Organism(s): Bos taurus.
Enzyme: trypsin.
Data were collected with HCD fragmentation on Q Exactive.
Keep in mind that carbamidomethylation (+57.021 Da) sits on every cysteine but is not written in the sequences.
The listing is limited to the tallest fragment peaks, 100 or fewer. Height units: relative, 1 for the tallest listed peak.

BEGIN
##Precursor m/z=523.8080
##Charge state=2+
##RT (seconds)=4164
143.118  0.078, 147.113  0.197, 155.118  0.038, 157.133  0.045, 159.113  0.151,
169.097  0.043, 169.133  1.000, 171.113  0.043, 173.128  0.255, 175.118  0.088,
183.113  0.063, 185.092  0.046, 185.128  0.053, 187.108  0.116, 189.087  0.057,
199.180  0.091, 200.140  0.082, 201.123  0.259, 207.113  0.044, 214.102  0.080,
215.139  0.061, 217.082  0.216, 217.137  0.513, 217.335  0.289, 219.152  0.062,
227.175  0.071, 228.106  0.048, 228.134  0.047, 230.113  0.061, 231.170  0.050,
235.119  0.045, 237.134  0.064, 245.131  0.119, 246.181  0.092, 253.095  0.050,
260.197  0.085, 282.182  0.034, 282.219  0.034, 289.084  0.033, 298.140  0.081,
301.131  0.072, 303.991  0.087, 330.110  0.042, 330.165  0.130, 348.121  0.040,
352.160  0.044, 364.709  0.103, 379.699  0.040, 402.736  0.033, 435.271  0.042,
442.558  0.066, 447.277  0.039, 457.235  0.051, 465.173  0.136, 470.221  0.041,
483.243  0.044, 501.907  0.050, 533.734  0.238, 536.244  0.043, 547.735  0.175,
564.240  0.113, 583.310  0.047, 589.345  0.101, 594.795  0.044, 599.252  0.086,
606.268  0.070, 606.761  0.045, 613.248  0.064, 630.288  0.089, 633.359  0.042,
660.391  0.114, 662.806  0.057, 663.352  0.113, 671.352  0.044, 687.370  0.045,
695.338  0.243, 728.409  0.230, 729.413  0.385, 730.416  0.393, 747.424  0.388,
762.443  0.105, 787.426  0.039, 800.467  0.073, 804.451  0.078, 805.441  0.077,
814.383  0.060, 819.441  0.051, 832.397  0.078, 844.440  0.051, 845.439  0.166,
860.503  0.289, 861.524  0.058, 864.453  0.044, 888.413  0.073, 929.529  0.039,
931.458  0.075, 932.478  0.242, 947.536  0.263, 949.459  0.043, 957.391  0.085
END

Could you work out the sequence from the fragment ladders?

For precursor m/z 523.8080 and charge 2+: neutral mass 1045.601 Da.

The y-ion series, read from the C-terminus, with a start of 19.018 (water plus a proton):
y1 147.113: +128.095 = K
y2 260.197: +113.084 = L/I
y? 660.391: +400.194 = residues not identified by this step
y? 747.424: +87.033 = S
y? 860.503: +113.079 = L/I
y? 947.536: +87.033 = S
From the last y ion up to MH+: 99.07 = V

From the N-terminus, the b series, with one proton (1.007) as its origin:
b2 187.108: +186.101 = a gap consistent with S + V
b? 787.426: +600.318 = residues not identified by this step
Going from the last b ion to the whole peptide (MH+ minus water): 241.17 = a gap consistent with K + L/I

The steps fix VSLS{400.194}LK, where a mass stands for residues that they leave open. Any L could be I.

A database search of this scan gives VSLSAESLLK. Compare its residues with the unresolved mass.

400.194: AESL, 400.196 by calculation
Its calculated mass is 1045.602 Da, and the precursor gives 1045.601.

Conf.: firm, 99%
Ions assigned:
747.424 y7
729.413 y7-H2O
860.503 y8
947.536 y9
147.113 y1
159.113 a2
330.165 internal ESL
187.108 b2
660.391 y6
260.197 y2
169.097 b2-H2O
787.426 b8
929.529 y9-H2O
282.182 b3-H2O